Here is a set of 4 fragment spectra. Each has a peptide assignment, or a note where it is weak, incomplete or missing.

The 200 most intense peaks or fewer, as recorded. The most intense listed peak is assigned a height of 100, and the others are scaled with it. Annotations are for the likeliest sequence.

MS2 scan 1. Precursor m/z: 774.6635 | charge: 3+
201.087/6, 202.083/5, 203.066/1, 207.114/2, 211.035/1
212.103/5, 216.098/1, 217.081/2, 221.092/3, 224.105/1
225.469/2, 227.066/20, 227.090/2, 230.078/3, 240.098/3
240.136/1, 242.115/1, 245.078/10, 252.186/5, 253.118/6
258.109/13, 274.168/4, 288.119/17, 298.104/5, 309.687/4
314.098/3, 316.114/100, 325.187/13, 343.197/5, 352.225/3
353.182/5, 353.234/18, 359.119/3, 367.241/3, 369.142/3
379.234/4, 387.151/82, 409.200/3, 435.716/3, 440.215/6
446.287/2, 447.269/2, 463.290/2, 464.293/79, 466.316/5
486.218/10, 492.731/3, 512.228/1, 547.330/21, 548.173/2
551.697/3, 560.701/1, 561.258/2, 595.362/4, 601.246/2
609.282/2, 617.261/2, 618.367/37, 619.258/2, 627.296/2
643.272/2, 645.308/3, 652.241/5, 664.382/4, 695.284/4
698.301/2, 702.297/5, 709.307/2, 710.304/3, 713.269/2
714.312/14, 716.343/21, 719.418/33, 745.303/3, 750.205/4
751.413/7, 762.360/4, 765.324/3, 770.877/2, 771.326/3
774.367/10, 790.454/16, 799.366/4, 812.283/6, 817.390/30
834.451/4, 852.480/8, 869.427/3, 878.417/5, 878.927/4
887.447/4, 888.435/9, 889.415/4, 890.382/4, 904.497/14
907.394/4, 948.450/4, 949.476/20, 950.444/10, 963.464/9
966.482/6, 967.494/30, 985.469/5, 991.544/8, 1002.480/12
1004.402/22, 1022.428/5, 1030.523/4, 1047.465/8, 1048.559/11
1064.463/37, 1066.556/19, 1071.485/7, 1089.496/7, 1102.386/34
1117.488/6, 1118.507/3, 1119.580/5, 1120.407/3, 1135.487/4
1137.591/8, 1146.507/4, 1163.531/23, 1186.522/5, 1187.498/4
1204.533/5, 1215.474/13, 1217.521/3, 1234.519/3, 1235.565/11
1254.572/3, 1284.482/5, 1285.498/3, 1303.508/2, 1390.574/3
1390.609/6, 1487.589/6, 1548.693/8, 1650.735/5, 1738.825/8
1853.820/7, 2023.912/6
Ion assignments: 201.09 is b2, 240.10 is b3-18, 258.11 is b3, 274.17 is y5-98^2, 309.69 is y6-98^2, 353.18 is b4-18, 367.24 is y3, 409.20 is y7^2, 435.72 is y8-18^2, 440.22 is b5-98, 446.29 is y4-18, 447.27 is y4-17, 464.29 is y4, 492.73 is y9-18^2, 547.33 is y5-98, 551.70 is b10-18^2, 560.70 is b10^2, 618.37 is y6-98, 627.30 is y5-18, 645.31 is y5, 652.24 is b12-17^2, 716.34 is y6, 719.42 is y7-98, 790.45 is y8-98, 817.39 is y7, 888.44 is y8, 904.50 is y9-98, 907.39 is b9-98, 991.54 is y10-98, 1002.48 is y9, 1022.43 is b10-98, 1071.49 is y10-18, 1089.50 is y10, 1102.39 is b10-18, 1120.41 is b10, 1135.49 is b11-98, 1215.47 is b11-18, 1303.51 is b12-17, 1487.59 is b14-18, 1853.82 is y17-98, 2023.91 is y19-98
Ranked matches:
1. EAGLS[+79.9663]QSHDDLSNATAT[+79.9663]PSVR[+6.0201]	uncertain
2. EAGLSQS[+79.9663]HDDLSNATAT[+79.9663]PSVR[+6.0201]	uncertain
Localization is not certain.

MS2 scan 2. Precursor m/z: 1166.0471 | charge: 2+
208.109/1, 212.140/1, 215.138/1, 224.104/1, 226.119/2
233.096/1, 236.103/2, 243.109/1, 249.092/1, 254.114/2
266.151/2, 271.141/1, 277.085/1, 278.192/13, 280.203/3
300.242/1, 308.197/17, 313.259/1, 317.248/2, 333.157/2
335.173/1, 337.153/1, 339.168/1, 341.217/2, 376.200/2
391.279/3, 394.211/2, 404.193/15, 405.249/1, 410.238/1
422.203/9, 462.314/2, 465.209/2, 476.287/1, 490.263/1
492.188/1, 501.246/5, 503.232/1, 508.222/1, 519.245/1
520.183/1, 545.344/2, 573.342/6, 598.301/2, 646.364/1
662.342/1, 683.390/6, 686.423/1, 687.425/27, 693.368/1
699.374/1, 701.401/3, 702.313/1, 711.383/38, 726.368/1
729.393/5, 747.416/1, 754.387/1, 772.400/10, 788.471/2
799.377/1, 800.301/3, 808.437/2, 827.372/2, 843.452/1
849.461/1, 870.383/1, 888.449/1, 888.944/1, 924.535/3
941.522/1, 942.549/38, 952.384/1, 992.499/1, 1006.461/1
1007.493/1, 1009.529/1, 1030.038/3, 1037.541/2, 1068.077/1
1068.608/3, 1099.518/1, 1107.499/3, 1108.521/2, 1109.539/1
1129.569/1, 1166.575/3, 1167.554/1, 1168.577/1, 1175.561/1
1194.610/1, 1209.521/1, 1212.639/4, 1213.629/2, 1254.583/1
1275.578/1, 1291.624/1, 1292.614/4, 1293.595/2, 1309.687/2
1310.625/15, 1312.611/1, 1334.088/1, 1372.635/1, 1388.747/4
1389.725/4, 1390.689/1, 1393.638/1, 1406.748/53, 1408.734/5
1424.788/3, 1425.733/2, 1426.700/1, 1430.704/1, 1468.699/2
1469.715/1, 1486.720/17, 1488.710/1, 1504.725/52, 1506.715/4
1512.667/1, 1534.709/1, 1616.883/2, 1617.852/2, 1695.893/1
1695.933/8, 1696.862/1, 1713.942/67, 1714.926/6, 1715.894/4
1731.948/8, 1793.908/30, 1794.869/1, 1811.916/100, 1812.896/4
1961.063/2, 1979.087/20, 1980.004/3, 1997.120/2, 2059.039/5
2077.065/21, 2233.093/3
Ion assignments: 226.12 is internal-PQ, 254.11 is b3-98, 266.15 is internal-PPA, 278.19 is y2, 308.20 is internal-PPL, 339.17 is internal-PPGS, 391.28 is y3, 405.25 is internal-PPLP, 410.24 is internal-PQAL, 422.20 is b5-98, 462.31 is y4, 476.29 is internal-PAPPL, 492.19 is a5, 520.18 is b5, 573.34 is y5-17, 687.43 is y6, 729.39 is b8-98, 788.47 is y7, 799.38 is a8, 827.37 is b8, 924.54 is y9-18, 941.52 is y20-98^2, 942.55 is y9, 1030.04 is y21-18^2, 1109.54 is y10, 1212.64 is y13-98, 1292.61 is y13-18, 1293.60 is y13-17, 1309.69 is y14-98, 1310.63 is y13, 1406.75 is y15-98, 1486.72 is y15-18, 1504.73 is y15, 1616.88 is y17-98, 1696.86 is y17-18, 1713.94 is y18-98, 1793.91 is y18-18, 1811.92 is y18, 1979.09 is y21-98, 1980.00 is y20, 2059.04 is y21-18, 2077.07 is y21
Ranked matches:
1. S[+79.9663]SPPAPPLPPGSGS[+79.9663]PGTPQALPR[+6.0201]	uncertain
2. SS[+79.9663]PPAPPLPPGSGS[+79.9663]PGTPQALPR[+6.0201]	uncertain
Localization is not certain.

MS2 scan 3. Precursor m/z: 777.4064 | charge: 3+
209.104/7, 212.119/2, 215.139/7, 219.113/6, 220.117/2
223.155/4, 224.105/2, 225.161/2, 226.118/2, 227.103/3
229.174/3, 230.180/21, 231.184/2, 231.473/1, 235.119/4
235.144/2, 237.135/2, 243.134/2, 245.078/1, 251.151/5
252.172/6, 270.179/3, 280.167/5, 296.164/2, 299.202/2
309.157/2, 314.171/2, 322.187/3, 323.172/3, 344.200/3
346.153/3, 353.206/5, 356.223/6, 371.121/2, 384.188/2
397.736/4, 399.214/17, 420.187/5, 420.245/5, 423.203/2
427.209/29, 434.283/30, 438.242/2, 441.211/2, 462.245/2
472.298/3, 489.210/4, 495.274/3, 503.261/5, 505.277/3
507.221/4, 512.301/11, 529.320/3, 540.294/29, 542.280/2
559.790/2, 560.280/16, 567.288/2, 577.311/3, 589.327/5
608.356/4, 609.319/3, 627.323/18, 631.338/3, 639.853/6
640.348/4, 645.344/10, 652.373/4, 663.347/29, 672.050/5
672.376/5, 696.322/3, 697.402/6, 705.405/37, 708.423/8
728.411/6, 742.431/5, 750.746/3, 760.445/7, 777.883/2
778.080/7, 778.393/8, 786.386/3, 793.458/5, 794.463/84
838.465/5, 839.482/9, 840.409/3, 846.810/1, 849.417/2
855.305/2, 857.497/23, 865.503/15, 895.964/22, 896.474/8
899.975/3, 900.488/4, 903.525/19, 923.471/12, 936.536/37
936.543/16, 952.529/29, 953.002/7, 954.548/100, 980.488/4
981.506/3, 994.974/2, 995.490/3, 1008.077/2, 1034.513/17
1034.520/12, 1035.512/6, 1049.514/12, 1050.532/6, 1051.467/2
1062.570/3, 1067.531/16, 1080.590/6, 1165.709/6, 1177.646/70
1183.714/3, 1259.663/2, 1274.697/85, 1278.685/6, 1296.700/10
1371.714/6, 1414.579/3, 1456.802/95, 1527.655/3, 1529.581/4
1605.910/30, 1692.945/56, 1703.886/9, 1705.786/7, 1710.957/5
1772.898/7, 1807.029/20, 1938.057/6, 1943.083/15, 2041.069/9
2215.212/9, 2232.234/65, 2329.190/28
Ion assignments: 219.11 is b2, 220.12 is b2+i, 314.17 is b6^2, 322.19 is internal-AHI, 384.19 is internal-SPAQ, 399.21 is a4, 420.25 is y9-98^2, 427.21 is b4, 434.28 is y4, 441.21 is internal-PAQGS, 462.25 is b9^2, 512.30 is a5, 540.29 is b5, 609.32 is b6-18, 627.32 is b6, 639.85 is b13-18^2, 742.43 is y8-98, 839.48 is y9-98, 840.41 is y8, 895.96 is y18^2, 896.47 is y18^2+i, 899.98 is b19-98^2, 903.53 is y19-98^2, 923.47 is b9, 936.54 is y10-98, 980.49 is b10, 1034.51 is y10, 1035.51 is y10+i, 1049.51 is b11-18, 1067.53 is b11, 1165.71 is y12-98, 1278.69 is b13-18, 1296.70 is b13, 1605.91 is y17-98, 1692.95 is y18-98, 1703.89 is y17, 1772.90 is y18-18, 1943.08 is y20-98, 2041.07 is y20
Ranked matches:
1. FAAHISPAQGSPK[+4.0251]PPPAAS[+79.9663]PGVR[+6.0201]	probable
2. FAAHISPAQGS[+79.9663]PK[+4.0251]PPPAASPGVR[+6.0201]	outside chance
Localization is not certain.

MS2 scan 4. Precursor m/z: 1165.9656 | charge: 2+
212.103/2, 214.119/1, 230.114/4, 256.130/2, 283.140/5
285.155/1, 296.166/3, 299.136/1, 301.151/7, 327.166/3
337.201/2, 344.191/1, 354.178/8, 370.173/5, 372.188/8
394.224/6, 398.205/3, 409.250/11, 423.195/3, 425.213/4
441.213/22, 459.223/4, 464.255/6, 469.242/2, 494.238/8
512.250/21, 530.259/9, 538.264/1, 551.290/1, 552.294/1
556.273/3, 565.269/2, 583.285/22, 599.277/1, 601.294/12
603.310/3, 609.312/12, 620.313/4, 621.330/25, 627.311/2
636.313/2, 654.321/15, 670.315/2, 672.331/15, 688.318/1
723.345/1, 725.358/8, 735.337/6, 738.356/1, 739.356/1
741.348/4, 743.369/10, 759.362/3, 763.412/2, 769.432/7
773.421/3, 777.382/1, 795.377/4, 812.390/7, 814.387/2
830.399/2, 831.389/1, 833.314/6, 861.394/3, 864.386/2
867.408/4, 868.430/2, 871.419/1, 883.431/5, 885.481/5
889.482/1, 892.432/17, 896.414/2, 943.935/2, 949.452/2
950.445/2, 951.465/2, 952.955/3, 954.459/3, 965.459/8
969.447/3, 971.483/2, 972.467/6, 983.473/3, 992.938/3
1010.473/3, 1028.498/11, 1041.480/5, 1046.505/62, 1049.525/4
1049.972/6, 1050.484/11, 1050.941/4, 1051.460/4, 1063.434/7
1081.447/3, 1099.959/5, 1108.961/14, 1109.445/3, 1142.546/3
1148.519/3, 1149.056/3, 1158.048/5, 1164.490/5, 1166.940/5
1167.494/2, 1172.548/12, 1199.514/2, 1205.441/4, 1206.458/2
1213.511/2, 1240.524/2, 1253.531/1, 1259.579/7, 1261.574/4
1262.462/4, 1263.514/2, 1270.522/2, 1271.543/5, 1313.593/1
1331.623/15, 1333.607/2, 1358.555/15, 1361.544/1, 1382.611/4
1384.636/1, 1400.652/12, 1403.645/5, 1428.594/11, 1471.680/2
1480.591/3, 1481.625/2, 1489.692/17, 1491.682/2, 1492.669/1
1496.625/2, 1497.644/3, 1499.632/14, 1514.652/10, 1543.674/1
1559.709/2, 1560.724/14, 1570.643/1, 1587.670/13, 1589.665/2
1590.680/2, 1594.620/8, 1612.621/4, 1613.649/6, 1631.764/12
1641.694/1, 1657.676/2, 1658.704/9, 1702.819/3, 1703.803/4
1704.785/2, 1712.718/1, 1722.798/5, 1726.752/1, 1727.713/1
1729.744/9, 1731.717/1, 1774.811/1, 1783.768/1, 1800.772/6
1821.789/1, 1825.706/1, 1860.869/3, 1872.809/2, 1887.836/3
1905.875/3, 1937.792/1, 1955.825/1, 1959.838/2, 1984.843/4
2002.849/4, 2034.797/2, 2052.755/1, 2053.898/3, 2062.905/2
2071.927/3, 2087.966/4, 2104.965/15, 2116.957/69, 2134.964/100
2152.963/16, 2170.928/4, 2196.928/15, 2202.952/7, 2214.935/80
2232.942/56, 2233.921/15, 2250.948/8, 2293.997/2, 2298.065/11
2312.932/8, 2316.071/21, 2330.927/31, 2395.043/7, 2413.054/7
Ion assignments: 296.17 is y2, 409.25 is y3, 464.26 is b4, 620.31 is b6-98, 621.33 is y5, 735.34 is b7-98, 777.38 is y7-98, 833.31 is b7, 864.39 is b8-98, 971.48 is y9-98, 1051.46 is y9-18, 1142.55 is y11-98, 1205.44 is b10, 1240.52 is y11, 1262.46 is b11, 1612.62 is b15-98, 1613.65 is y14, 1937.79 is b18-98, 2002.85 is y18-98, 2330.93 is precursor
Ranked matches:
1. TEAR[+6.0201]S[+79.9663]SDEENGPPSS[+79.9663]PDLDR[+6.0201]	uncertain
2. TEAR[+6.0201]SS[+79.9663]DEENGPPSS[+79.9663]PDLDR[+6.0201]	outside chance
3. TEAR[+6.0201]S[+79.9663]SDEENGPPS[+79.9663]SPDLDR[+6.0201]	outside chance
Localization is not certain.

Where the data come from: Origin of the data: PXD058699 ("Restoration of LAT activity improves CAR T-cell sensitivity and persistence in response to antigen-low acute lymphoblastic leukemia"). The sample is from Homo sapiens. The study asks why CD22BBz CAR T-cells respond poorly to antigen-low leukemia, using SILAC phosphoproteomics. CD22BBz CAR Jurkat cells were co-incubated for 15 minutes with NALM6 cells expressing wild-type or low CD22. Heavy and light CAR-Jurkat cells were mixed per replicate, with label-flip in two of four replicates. The digesting enzyme was trypsin. Analysis was carried out on Q Exactive HF-X. Processing: isotope clusters collapsed and converted to charge 1; other peaks left as measured.